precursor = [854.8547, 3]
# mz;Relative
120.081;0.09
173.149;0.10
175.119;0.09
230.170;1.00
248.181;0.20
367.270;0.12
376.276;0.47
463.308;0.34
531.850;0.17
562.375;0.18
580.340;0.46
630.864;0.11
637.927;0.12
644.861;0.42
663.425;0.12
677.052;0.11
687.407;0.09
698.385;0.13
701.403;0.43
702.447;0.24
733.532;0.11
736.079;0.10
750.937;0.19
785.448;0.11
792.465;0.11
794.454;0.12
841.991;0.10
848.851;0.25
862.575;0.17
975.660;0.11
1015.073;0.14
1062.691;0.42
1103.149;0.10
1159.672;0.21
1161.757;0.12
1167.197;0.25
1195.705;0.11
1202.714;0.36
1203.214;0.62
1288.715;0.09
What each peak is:
376.276,y1 +K[+229.1629]
733.532,y2 +K[+229.1629]
367.270,y2++
862.575,y3 +Q[+0.9840]
975.660,y4 +L
1062.691,y5 +S
531.850,y5++
1161.757,y6 +V
637.927,y7++ +L
702.447,y8++ +E
1159.672,b6
580.340,b6++
1288.715,b7 +E
644.861,b7++
701.403,b8++ +L
750.937,b9++ +V
794.454,b10++ +S
785.448,b10-H2O++
841.991,b11-H2O++
848.851,p-H2O+++
230.170,whole tag
Hits:
1. [+229.1629]-SK[+229.1629]QLEDELVSLQ[+0.9840]K[+229.1629]K[+229.1629]: 0.99
Modifications: a TMT 6/10/11-plex tag on the N-terminus, a TMT 6/10/11-plex tag on K2, deamidation on Q12, a TMT 6/10/11-plex tag on K13 and a TMT 6/10/11-plex tag on K14; Elemental formula: C103[13C]16H204N22[15N]4O34; Error: -1.1 ppm; Protein's organism: Mus musculus; Measured neutral mass: 2561.542 Da; Order not fixed by the main ion series: S1-D6

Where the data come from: The sample comes from Mus musculus. Conditions of this sample: strain: C57BL/6J; material: quadriceps muscle; extract: TiO2 phosphopeptide enrichment (acetyl-lysine flow-through); sex: male; mixed groups: young, aged, aged + Corylin, pooled reference. The sample was digested using trypsin. MS used: Orbitrap Fusion Lumos.